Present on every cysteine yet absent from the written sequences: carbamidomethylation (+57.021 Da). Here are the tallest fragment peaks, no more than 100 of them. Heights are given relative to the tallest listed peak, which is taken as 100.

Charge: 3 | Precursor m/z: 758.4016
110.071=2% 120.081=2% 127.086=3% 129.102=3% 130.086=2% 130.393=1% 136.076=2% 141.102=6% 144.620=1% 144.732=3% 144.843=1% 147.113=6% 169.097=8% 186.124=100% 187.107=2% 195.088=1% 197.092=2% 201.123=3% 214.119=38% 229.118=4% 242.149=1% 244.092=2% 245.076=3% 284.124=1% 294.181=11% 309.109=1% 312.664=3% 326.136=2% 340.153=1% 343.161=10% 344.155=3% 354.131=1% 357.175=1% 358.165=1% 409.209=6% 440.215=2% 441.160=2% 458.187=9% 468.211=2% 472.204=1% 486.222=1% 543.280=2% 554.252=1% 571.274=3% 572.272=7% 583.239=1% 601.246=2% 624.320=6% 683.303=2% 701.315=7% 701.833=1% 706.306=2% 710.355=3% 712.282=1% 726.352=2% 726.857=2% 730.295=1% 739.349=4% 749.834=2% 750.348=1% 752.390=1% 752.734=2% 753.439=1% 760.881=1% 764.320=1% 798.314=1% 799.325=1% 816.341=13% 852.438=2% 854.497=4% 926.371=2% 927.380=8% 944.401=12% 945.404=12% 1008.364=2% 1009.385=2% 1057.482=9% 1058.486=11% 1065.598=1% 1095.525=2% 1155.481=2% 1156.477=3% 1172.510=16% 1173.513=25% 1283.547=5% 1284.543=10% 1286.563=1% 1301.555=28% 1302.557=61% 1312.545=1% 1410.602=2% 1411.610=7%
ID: KPVSLEVTPGGIDQIDPHTNR
Match confidence: 90%
Molecular formula: C98H161N29O33
Precursor error: +0.8 ppm
Bond coverage: 7 of 20
Explained peaks:
- imm H, 110.071
- y5++, 312.664
- y5+, 624.320
- y13-NH3++, 701.833
- y13++, 710.355
- y6+, 739.349
- precursor-H2O+++, 752.390
- precursor-NH3+++, 752.734
- b7+, 753.439
- y14++, 760.881
- y7+, 852.438
- b8+, 854.497
- b11+, 1065.598
- y9+, 1095.525
Apparently also in the isolation window: NVEDLQDEYDFK (2+), giving y1+ 147.113, b2+ 214.119, y2+ 294.181, b3+ 343.161, y3+ 409.209, b4+ 458.187, b5+ 571.274, y4+ 572.272, y5+ 701.315, y6+ 816.341, y7+ 944.401, y8+ 1057.482, y9+ 1172.510, y10+ 1301.555

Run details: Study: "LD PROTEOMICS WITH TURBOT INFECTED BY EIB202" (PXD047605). The specimen is from Scophthalmus maximus. Turbot were injected intraperitoneally with PBS, live Edwardsiella piscicida EIB202, or inactivated EIB202 to test how immune stimulation changes the liver lipid droplet proteome. Liver lipid droplets were isolated 48 hours after injection and analysed by label-free quantitative proteomics. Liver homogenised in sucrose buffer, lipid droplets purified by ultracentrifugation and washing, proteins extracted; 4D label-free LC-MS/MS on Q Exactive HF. Experimental condition: material: liver lipid droplets; time: 48 hours post-injection; treatment: PBS injection (control). Protease: trypsin. These are HCD spectra acquired on Q Exactive HF.